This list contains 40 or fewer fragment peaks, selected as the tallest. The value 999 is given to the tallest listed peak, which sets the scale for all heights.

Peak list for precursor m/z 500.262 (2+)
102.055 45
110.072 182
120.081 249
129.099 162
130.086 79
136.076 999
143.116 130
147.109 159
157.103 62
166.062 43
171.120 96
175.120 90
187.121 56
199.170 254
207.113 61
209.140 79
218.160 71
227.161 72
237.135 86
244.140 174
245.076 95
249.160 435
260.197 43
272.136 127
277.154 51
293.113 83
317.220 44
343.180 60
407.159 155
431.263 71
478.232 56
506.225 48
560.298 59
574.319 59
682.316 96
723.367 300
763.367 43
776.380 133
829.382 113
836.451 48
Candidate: YIYENVAK
Conf.: 0.99
PTMs: none | Molecular formula: C47H70N10O14 | Theoretical neutral mass: 998.5073 Da | Backbone bonds with an ion: 5 of 7 | Protein's organism: Gallus gallus | Residues the ladder does not order: V6-K8
Fragment matches:
102.055	E immonium
130.086	y_1-17
136.076	Y immonium
249.160	a_2
277.154	b_2
317.220	y_3
407.159	int YEN
431.263	y_4
506.225	int YENV
560.298	y_5
723.367	y_6
836.451	y_7

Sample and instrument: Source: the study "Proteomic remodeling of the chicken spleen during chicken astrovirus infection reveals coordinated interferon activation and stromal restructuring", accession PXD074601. Derived from Gallus gallus. Sample details: strain: specific-pathogen-free White Leghorn; material: spleen; time: 4 days post-infection. Proteins were cut into peptides with trypsin. Tandem mass spectra were obtained on Q Exactive.